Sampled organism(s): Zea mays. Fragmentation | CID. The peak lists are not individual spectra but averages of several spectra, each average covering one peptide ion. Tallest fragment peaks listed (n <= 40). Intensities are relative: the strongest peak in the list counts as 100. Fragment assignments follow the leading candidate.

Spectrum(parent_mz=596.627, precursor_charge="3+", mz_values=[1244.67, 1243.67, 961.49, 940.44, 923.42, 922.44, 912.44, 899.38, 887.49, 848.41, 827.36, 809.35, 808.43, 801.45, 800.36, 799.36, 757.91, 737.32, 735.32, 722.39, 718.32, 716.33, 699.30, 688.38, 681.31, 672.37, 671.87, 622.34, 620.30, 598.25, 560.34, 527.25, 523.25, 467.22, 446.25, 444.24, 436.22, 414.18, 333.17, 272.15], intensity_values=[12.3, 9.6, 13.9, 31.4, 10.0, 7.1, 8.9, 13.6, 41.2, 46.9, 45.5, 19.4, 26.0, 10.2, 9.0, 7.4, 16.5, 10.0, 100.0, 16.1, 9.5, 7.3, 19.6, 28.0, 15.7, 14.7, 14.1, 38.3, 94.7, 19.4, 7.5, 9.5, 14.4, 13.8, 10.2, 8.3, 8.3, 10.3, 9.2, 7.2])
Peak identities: [(735.32, "y7"), (620.30, "y6"), (848.41, "y8"), (827.36, "b7"), (940.44, "b8"), (699.30, "b6"), (809.35, "b7-H2O"), (598.25, "b5"), (523.25, "y5"), (961.49, "y9"), (467.22, "b4"), (923.42, "b8-NH3"), (912.44, "a8"), (436.22, "y4"), (799.36, "a7"), (922.44, "b8-H2O")]
Matches:
- LSHEMTQLLDPSGTMK	confident, 99%
Chemical formula: C75H126N20O26S2
Monoisotopic mass: 1786.8594 Da
Residues the ladder does not order: L1-E4, G13-K16